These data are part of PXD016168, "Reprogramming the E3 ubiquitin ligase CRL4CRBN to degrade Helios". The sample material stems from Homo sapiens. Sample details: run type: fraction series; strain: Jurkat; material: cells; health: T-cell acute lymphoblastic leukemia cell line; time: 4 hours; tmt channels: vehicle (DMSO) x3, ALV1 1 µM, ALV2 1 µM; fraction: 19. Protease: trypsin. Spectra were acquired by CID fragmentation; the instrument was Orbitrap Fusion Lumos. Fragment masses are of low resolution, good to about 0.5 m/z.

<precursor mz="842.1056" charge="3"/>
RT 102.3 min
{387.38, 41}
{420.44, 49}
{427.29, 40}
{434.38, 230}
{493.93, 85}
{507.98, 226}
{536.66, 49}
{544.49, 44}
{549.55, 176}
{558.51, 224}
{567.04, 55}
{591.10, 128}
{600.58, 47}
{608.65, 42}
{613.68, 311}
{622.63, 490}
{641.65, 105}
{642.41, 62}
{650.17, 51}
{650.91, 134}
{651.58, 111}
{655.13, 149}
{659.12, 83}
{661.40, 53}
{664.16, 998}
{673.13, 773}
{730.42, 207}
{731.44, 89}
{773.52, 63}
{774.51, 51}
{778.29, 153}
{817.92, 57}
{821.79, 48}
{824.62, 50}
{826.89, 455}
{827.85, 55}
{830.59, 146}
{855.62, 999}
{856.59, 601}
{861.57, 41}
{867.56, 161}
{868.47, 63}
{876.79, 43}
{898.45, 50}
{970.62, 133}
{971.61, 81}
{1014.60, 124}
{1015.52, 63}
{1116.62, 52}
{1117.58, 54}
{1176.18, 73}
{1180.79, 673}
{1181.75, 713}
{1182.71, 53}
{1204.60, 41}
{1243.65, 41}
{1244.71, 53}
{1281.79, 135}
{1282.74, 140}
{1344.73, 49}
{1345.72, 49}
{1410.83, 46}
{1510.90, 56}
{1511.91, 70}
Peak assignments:
387.38: y3
855.62: y8
970.62: y9
1180.79: y11
591.10: y11 2+
1281.79: y12
641.65: y12 2+
1510.90: y14
544.49: b3
730.42: b5
867.56: b6
434.38: b6 2+
1014.60: b7
507.98: b7 2+
558.51: b8 2+
1243.65: b9
622.63: b9 2+
1344.73: b10
673.13: b10 2+
778.29: b12 2+
549.55: b8-H2O 2+
664.16: b10-H2O 2+
731.44: b5 13C
856.59: y8 13C
868.47: b6 13C
971.61: y9 13C
1015.52: b7 13C
1345.72: b10 13C
Call: (+229.16)-GEQADHFTQTPLDPGSQVLVR
Est. probability: 99%
Modifications: a TMT 6/10/11-plex tag on the N-terminus | Formula: C107[13C]4H175N30[15N]O36 | Error: +1.2 ppm | Protein match: Alanyl-tRNA editing protein Aarsd1 (AARSD1, Q9BTE6) | Measured neutral mass: 2523.295 Da | Order not fixed by the main ion series: G1-Q3, A4-D5, P11-L12, P14-V18, L19-R21